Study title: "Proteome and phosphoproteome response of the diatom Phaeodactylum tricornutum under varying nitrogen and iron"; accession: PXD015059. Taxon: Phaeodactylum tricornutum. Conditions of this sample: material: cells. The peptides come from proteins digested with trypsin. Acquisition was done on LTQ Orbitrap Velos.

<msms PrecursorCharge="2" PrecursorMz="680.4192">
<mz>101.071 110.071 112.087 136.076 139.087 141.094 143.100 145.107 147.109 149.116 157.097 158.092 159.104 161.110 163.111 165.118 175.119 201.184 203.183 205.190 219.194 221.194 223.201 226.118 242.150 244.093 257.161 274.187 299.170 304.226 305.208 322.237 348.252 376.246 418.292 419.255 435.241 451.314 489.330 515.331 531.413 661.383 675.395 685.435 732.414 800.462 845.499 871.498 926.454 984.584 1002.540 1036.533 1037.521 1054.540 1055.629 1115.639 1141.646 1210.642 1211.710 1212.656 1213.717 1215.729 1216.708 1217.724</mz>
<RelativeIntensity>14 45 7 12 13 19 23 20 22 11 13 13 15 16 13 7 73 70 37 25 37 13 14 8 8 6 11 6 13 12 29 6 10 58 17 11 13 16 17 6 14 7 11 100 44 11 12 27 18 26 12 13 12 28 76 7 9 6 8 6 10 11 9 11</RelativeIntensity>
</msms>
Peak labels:
175.12 → y1
274.19 → y2
515.33 → y4
685.44 → y6
800.46 → y7
871.50 → y8
984.58 → y9
376.25 → b1
489.33 → b2
675.40 → b4
732.41 → b5
845.50 → b6
158.09 → y1-NH3
257.16 → y2-NH3
348.25 → a1
244.09 → int. ADG
299.17 → int. GIQ
101.07 → immonium Q
112.09 → immonium R-NH3
Candidate: [iTRAQ8plex]-AIADGIQLVR (secure)
Explained intensity: 37% | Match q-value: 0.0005 | Protein: sphinganine-1-phosphate aldolase (PTTT1_LOCUS30926, A0A8J9TQF7) | Location: 321-330 | Species: Phaeodactylum tricornutum | Measured neutral mass: 1358.824 Da | Order not fixed by the main ion series: Q7-L8